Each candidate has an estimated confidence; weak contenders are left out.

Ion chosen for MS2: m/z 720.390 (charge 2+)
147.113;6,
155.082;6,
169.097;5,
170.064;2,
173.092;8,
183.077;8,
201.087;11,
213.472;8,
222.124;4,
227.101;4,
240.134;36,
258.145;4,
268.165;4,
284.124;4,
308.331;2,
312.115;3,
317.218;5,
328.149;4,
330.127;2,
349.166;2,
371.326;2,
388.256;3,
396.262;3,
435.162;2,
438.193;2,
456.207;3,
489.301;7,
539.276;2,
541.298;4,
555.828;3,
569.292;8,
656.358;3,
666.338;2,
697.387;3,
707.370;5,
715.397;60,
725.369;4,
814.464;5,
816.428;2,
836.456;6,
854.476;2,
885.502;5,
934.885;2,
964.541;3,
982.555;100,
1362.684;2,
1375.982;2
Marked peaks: y(1) +K (147.113) | y(3) +GI (317.218) | y(4) +A (388.256) | y(5) +T (489.301) | y(7) +PE (715.397) | y(8) +V (814.464) | y(9) +A (885.502) | y(10) +P (982.555) | y(11) 2+ +K (555.828) | b(2) +EA (201.087) | b(3) +E (330.127) | y(7)-H2O (697.387) | y(10)-H2O (964.541) | b(2)-H2O (183.077) | b(3)-H2O (312.115) | b(7)-H2O (707.370) | a(2) (173.092) | PA internal (169.097) | PE internal (227.101) | EK-H2O internal (240.134) | EK internal (258.145) | PAV internal (268.165) | PET internal (328.149) | KPAV internal (396.262) | PETAG internal (456.207) | PETAGI internal (569.292)
Putative peptide: EAEKPAVPETAGIK
ID confidence: firm
Modified residues: none; Theoretical neutral mass: 1438.7668 Da; Bond coverage: 10 of 13; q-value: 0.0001; From protein: DNA methyltransferase 1-associated protein 1 (DMAP1, Q9NPF5); Position in protein: 298-311; Taxon: Homo sapiens; Precursor neutral mass: 1438.765 Da; Order not shown by the fragments: E1-A2, P8-E9, G12-I13

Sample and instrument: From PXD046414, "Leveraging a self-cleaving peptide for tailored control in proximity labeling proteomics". Organism(s): Homo sapiens. The sample: material: cells; extract: streptavidin pull-down of biotinylated proteins. Digested with trypsin. MS used: Q Exactive HF. Peaks come from MaxQuant's processed lists, in which most multiply charged fragments are given as 1+.